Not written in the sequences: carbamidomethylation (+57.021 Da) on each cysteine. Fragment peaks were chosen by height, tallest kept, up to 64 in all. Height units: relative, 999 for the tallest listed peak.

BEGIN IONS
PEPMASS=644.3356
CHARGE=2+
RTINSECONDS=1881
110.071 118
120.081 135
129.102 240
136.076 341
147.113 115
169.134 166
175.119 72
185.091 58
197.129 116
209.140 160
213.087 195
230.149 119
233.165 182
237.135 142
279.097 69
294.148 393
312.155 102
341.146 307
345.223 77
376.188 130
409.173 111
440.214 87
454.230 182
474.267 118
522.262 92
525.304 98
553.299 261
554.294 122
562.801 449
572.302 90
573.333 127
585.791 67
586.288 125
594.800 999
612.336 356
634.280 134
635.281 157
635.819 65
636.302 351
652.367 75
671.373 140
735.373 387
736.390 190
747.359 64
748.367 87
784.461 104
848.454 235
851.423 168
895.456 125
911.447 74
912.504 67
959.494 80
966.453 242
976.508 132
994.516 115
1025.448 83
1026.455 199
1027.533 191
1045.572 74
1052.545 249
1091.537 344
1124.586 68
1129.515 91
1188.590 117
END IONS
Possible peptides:
1. VPDQLVNLDM[Oxidation]K	very high, 99%
Modifications: oxidation on M10 | Elemental formula: C55H94N14O19S | Calculated mass: 1286.6540 Da | Mass error: +2.0 ppm | Matched intensity: 63% | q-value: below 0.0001 | Measured neutral mass: 1286.657 Da
Fragment annotation:
m/z 147.11: y1+ +K
m/z 294.15: y2+ +M[Oxidation]
m/z 409.17: y3+ +D
m/z 522.26: y4+ +L
m/z 636.30: y5+ +N
m/z 735.37: y6+ +V
m/z 848.45: y7+ +L
m/z 976.51: y8+ +Q
m/z 1091.54: y9+ +D
m/z 1188.59: y10+ +P
m/z 594.80: y10++
m/z 197.13: b2+ +VP
m/z 312.16: b3+ +D
m/z 440.21: b4+ +Q
m/z 553.30: b5+ +L
m/z 652.37: b6+ +V
m/z 994.52: b9+ +NLD
m/z 129.10: y1-H2O+
m/z 230.15: y2-CH4SO+
m/z 572.30: y5-CH4SO+
m/z 671.37: y6-CH4SO+
m/z 784.46: y7-CH4SO+
m/z 959.49: y8-NH3+
m/z 562.80: y10-CH4SO++
m/z 585.79: y10-H2O++
m/z 586.29: y10-NH3++
m/z 169.13: a2+
m/z 525.30: a5+
m/z 612.34: precursor-CH4SO++
m/z 635.82: precursor-NH3++
m/z 185.09: PD-CO internal
m/z 213.09: PD internal
m/z 341.15: PDQ internal
m/z 454.23: PDQL internal
Probably co-isolated: GTYDDYVEGLR/2 at m/z 644.30, with y1+ 175.12, y3+ 345.22, y4+ 474.27, y5+ 573.33, y7+ 851.42, y8+ 966.45, y9+ 1129.52

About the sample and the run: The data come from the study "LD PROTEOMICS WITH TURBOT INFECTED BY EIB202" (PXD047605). Species of origin: Scophthalmus maximus. Experimental condition: material: liver lipid droplets; time: 48 hours post-injection; treatment: PBS injection (control). The sample was digested using trypsin. MS instrument: Q Exactive HF | fragmentation: HCD.